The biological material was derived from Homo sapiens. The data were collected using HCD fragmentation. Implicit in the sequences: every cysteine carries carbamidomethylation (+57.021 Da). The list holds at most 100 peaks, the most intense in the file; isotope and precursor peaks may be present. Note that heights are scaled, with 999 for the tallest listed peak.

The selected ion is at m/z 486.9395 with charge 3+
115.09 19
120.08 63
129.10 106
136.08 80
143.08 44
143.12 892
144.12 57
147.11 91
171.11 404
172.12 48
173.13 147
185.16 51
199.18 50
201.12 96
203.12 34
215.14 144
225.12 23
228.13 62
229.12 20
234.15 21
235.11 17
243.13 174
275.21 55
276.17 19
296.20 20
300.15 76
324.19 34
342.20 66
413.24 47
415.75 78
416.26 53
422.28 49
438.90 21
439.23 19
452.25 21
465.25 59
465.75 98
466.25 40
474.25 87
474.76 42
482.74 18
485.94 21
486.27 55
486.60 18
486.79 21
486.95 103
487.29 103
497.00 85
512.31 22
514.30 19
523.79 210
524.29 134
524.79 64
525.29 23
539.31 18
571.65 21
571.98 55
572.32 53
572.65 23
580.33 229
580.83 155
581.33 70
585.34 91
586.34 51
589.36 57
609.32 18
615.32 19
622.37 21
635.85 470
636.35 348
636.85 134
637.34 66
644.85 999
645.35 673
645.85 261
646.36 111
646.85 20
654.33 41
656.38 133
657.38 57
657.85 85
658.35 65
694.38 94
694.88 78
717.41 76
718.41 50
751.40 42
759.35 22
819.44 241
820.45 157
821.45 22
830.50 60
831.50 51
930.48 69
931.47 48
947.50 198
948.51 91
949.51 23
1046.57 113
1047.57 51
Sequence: AVELVQYAYFKK
Estimated confidence: very strong
Alternative assignments: -
Modifications: none | Theoretical neutral mass: 1457.7919 Da | Precursor mass error: +3.3 ppm | Observed mass: 1457.797 Da | Residues whose order the peaks leave open: none
Peak annotations:
y10^2	644.85
a2	143.12
y10^2 M+1	645.35
y10-H2O^2	635.85
b2	171.11
y10-H2O^2 M+1	636.35
y10^2 M+2	645.85
y6	819.44
y9^2	580.33
y8^2	523.79
y7	947.50
int. EL	243.13
y6 M+1	820.45
y9^2 M+1	580.83
int. EL-CO	215.14
y10-H2O^2 M+2	636.85
y8^2 M+1	524.29
y5	656.38
y8	1046.57
y10^2 M+3	646.36
y1-H2O	129.10
y7-NH3^2	465.75
int. VE-CO	201.12
y11^2	694.38
y7 M+1	948.51
y1	147.11
y4	585.34
y7^2	474.25
imm. Y	136.08
y11^2 M+1	694.88
b3	300.15
y9^2 M+2	581.33
y7-NH3	930.48
int. VEL	342.20
y10-H2O^2 M+3	637.34
y8^2 M+2	524.79
imm. F	120.08
int. VQ	228.13
y5 M+1	657.38
a2 M+1	144.12
y2	275.21
y8 M+1	1047.57
y4 M+1	586.34
y3	422.28
y7-NH3 M+1	931.47
b2 M+1	172.12
b4	413.24
y7^2 M+1	474.76
y7-NH3^2 M+1	466.25
int. VEL-H2O	324.19
y7 M+2	949.51
int. EL-H2O	225.12
y8^2 M+3	525.29
y6 M+2	821.45
b5	512.31
b6-H2O	622.37
int. VE	229.12
int. FK	276.17
int. YA	235.11